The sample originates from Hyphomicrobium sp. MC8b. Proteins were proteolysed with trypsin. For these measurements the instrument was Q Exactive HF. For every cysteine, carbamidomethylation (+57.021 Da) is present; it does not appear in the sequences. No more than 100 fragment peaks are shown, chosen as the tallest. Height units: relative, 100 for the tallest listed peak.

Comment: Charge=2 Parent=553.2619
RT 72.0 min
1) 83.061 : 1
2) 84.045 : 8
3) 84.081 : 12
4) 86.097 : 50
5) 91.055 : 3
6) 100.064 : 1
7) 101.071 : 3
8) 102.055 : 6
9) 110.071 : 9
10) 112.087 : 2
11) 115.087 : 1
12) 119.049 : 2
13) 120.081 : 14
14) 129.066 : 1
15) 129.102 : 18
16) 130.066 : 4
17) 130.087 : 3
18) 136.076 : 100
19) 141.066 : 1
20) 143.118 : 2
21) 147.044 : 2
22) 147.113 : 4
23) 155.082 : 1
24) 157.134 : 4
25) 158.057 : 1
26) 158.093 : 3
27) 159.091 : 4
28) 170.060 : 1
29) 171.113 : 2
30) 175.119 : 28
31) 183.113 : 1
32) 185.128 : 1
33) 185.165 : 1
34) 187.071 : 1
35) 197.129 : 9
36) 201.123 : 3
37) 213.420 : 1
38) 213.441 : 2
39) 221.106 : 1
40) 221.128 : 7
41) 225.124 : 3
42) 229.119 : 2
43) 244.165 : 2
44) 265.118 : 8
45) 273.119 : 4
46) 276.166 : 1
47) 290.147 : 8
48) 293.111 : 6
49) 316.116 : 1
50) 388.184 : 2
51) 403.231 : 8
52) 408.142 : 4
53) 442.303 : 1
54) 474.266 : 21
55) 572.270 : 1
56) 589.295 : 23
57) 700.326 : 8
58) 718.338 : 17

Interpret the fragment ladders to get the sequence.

Given a precursor m/z of 553.2619 and a charge of 2+, the neutral mass equals 1104.509 Da.

y ions in order from the C-terminus, measured from water plus a proton (19.018):
y1 175.119: +156.101 = R
y2 290.147: +115.028 = D
y3 403.231: +113.084 = L/I
y4 474.266: +71.035 = A
y5 589.295: +115.029 = D
y6 718.338: +129.043 = E
Spacing between the final y ion and MH+: 387.18 = an unread stretch

Stepping through the b ions from the N-terminus, beginning from a proton (1.007):
b(n) 225.124: +224.117 = an unread stretch
b(n) 388.184: +163.060 = Y

The steps fix <gap 224.117>YEDALDR, where a mass stands for residues that they leave open. Any L could be I.

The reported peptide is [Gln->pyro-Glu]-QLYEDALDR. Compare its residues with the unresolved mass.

224.117: [Gln->pyro-Glu]-QL, 224.116 by calculation
The whole peptide comes to 1104.509 Da, against 1104.509 measured.

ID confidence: confident, 99%
Fragment matches:
ion	m/z
a_1	84.045
imm(L/I)	86.097
imm(Q)	101.071
imm(E)	102.055
imm(R-17)	112.087
imm(Y)	136.076
int. AL-28	157.134
y_1-17	158.093
y_1	175.119
int. AL	185.128
int. DA	187.071
a_2	197.129
int. LD-28	201.123
b_2	225.124
int. LD	229.119
y_2-17	273.119
y_2	290.147
int. EDA	316.116
b_3	388.184
y_3	403.231
int. YED	408.142
y_4	474.266
y_5-17	572.270
y_5	589.295
y_6-18	700.326
y_6	718.338